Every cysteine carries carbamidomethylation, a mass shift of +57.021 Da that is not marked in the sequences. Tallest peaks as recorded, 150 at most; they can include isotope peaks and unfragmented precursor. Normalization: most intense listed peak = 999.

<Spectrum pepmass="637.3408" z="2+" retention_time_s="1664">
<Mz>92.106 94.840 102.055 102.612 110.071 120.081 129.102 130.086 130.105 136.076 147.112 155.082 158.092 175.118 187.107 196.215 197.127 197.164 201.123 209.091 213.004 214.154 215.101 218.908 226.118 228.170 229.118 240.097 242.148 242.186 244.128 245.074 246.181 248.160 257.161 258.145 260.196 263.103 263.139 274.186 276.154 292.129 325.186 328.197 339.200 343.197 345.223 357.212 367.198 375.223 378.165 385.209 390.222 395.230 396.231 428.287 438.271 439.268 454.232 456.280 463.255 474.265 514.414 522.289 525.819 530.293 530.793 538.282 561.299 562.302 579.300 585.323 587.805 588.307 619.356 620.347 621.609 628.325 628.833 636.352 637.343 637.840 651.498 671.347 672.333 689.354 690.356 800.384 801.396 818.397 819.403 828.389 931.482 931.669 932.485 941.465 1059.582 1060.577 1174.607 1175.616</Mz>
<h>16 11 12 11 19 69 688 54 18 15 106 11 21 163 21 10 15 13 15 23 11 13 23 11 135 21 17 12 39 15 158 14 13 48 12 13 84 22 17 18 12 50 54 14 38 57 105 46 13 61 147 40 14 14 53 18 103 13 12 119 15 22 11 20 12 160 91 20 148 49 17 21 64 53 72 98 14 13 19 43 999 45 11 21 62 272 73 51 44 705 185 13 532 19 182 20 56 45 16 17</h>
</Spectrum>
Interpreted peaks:
102.055 → imm. E
158.092 → y1-NH3
175.118 → y1
187.107 → a2
215.101 → b2
242.186 → internal KL
244.128 → internal DK
257.161 → y2-NH3
274.186 → y2
325.186 → b3-H2O
328.197 → y3-NH3
343.197 → b3
345.223 → y3
357.212 → internal DKL
428.287 → a4
438.271 → b4-H2O
456.280 → b4
474.265 → y4
530.293 → y9++
530.793 → y9++ 13C
561.299 → y5
562.302 → y5 13C
585.323 → b5
587.805 → y10++
588.307 → y10++ 13C
628.833 → p-NH3++
637.343 → p++
637.840 → p++ 13C
671.347 → y6-H2O
672.333 → y6-NH3
689.354 → y6
690.356 → y6 13C
800.384 → y7-H2O
818.397 → y7
819.403 → y7 13C
931.482 → y8
932.485 → y8 13C
1059.582 → y9
1060.577 → y9 13C
1174.607 → y10
1175.616 → y10 13C
Suggested sequence: VDKLEQSEAVR 0.99
Mods: none | Molecular formula: C53H92N16O20 | Calculated monoisotopic mass: 1272.6674 Da | Error: -0.3 ppm | Matched intensity: 66% | Backbone bonds with an ion: 10 of 10 | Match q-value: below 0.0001 | Species: Mytilus edulis | Neutral mass: 1272.667 Da

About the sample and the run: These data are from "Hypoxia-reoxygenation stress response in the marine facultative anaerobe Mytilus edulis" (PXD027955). Sample source (organism): Mytilus edulis. Experimental condition: material: digestive gland mitochondria; extract: phosphoprotein enrichment; treatment: normoxic control. The protease here was trypsin. MS/MS acquired on Q Exactive.